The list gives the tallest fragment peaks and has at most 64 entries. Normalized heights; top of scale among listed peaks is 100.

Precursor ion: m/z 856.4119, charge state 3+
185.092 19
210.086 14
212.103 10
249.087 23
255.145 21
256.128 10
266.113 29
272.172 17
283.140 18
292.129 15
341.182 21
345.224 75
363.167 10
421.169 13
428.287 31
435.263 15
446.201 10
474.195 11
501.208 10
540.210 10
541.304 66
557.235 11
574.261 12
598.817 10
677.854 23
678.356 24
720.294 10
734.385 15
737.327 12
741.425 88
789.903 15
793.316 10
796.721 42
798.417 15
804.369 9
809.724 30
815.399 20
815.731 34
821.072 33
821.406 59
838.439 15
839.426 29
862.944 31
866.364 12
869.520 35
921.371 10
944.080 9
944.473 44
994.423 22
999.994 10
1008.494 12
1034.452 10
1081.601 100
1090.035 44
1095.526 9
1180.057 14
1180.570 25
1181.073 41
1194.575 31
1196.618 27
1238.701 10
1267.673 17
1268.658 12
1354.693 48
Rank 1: [Acetyl]-M[Oxidation]QAYQYEQISADPDKPLADGIR (confidence 90%)
Mods: acetylation on the N-terminus and oxidation on M1
Molecular formula: C111H171N29O39S
Theoretical neutral mass: 2566.2010 Da
Precursor mass error: +5.0 ppm
Intensity explained: 54%
Backbone bonds with an ion: 13 of 21
Protein: Transcription elongation factor SPT6 (SUPT6H, Q7KZ85)
Species: Homo sapiens
Residues whose order the peaks leave open: M1-A3, P13-D14, P16-D19, G20-R22
Peak labels: 292.129 is int(YQ); 341.182 is int(PDK); 345.224 is y3; 363.167 is int(QAY); 421.169 is int(QYE); 435.263 is y8^2; 541.304 is y10^2; 598.817 is y11^2; 677.854 is y13^2; 678.356 is y13^2 isotope; 734.385 is y14^2; 741.425 is y7; 789.903 is y15-NH3^2; 798.417 is y15^2; 862.944 is y16^2; 869.520 is y8; 944.473 is y17^2; 999.994 is y18-NH3^2; 1008.494 is y18^2; 1081.601 is y10; 1090.035 is y19^2; 1180.570 is y21-H2O^2; 1181.073 is y21-NH3^2; 1196.618 is y11; 1267.673 is y12; 1354.693 is y13

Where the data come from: In terms of species, the sample is from Homo sapiens. Sample conditions: run type: fraction series; strain: Hep3B; material: cells; health: hepatocellular carcinoma; method: Q Exactive, data-dependent LC-MS/MS; fraction: fraction 23. Which fragmentation method? HCD.